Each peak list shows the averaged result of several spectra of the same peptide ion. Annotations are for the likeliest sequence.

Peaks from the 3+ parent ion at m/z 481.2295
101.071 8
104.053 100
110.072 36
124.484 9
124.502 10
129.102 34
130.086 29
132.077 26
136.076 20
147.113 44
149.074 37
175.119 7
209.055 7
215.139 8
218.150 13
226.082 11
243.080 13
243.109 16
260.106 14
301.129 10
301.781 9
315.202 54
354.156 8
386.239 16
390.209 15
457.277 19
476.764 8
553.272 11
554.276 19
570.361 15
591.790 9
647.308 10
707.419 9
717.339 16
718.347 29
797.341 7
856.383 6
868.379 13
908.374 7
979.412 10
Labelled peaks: 147.113 is y1 +K; 218.150 is y2 +A; 315.202 is y3 +P; 386.239 is y4 +A; 457.277 is y5 +A; 570.361 is y6 +L; 707.419 is y7 +H; 476.764 is y10++ +SGT; 591.790 is y12++ +DD; 260.106 is b2 +MQ; 129.102 is y1-H2O; 130.086 is y1-NH3; 647.308 is y13-NH3++; 243.080 is b2-NH3; 101.071 is imm(Q); 104.053 is imm(M); 110.072 is imm(H)
Candidate: MQDDSGTHLAAPAK (0.99)
Mods: none | Calculated mass: 1440.6667 Da | Bonds covered: 9 of 13 | Protein: Xaa-Pro dipeptidase (pepQ, P21165) | Organism: Escherichia coli

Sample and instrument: Taxonomy: Escherichia coli. Precursor fragmentation: HCD.